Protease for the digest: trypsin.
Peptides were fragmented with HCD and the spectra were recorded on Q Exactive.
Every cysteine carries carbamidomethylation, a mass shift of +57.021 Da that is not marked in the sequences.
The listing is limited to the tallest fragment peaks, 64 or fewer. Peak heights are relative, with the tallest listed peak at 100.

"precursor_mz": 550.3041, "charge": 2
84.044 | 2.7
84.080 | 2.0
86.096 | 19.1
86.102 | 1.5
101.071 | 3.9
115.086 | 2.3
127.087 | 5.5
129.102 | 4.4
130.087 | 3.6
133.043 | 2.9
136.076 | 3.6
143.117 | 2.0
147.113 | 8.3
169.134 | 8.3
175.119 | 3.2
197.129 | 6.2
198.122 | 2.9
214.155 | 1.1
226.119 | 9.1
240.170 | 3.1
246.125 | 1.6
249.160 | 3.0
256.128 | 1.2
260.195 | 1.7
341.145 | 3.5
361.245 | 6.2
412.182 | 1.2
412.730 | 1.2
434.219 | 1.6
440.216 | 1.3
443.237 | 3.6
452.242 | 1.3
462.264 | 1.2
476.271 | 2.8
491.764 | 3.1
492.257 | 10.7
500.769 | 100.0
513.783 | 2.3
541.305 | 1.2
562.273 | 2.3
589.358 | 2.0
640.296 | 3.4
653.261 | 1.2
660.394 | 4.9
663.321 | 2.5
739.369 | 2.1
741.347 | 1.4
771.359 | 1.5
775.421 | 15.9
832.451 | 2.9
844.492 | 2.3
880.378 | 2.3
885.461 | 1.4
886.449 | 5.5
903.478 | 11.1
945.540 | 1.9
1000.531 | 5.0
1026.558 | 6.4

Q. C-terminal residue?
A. Lysine, written K.

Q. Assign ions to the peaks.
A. {"y9 2+": 500.77, "imm. L/I": 86.10, "y7": 775.42, "y8": 903.48, "y9-NH3 2+": 492.26, "int PQ": 226.12, "y1": 147.11, "a2": 169.13, "y3": 361.25, "b2": 197.13, "y8-NH3": 886.45, "y9": 1000.53, "y6": 660.39, "y1-H2O": 129.10, "imm. Q": 101.07, "y1-NH3": 130.09, "y8-H2O 2+": 443.24, "int PQD": 341.15, "int PQDALD": 640.30, "y9-H2O 2+": 491.76, "int PQ-CO": 198.12, "y4": 476.27, "imm. Q-NH3": 84.04, "b7": 739.37, "y5": 589.36, "imm. K-NH3": 84.08, "y2": 260.20, "y8-H2O": 885.46, "b4": 440.22, "y8 2+": 452.24, "int PQDA": 412.18}

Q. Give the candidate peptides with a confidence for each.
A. VPQDALDTIK (very high, 99%)

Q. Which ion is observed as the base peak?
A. The annotation at m/z 500.769 is y9 2+, which stands for the last 9 residues (PQDALDTIK), charge 2+.

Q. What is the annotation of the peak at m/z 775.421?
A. m/z 775.421 is y7: the last 7 residues (DALDTIK), charge 1+.

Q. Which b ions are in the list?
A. b2, b4 and b7.

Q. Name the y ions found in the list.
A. y1, y2, y3, y4, y5, y6, y7, y8 and y9.